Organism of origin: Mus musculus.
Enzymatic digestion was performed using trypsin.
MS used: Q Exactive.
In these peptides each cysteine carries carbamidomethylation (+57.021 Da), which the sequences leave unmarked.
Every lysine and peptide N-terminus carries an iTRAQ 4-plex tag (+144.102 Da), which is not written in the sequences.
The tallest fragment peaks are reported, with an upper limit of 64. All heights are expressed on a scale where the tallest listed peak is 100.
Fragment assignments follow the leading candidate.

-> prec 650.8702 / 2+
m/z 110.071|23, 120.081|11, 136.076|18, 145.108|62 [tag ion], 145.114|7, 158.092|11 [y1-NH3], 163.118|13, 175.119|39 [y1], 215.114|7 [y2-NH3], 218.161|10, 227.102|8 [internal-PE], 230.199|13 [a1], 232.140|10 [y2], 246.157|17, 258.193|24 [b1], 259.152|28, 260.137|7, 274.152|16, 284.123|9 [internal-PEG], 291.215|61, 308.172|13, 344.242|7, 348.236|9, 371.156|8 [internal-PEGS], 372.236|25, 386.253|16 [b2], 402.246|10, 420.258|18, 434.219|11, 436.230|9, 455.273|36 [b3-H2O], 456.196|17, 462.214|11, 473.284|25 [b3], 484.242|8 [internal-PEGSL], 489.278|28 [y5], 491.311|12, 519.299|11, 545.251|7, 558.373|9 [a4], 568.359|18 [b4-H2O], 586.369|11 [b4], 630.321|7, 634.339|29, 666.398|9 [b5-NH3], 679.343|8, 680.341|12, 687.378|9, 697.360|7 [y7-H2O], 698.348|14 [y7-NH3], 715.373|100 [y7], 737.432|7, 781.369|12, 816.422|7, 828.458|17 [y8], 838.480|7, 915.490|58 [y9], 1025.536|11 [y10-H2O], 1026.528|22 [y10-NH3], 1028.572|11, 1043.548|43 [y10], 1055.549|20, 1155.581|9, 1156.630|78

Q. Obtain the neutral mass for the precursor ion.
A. 1299.726 Da = 2 × (m/z − 1.00728).

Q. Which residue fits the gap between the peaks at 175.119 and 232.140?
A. Measured gap 57.021 versus residue mass 57.021: a match to glycine (G).

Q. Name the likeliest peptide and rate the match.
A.
  LQSLPEGSLGR - 0.99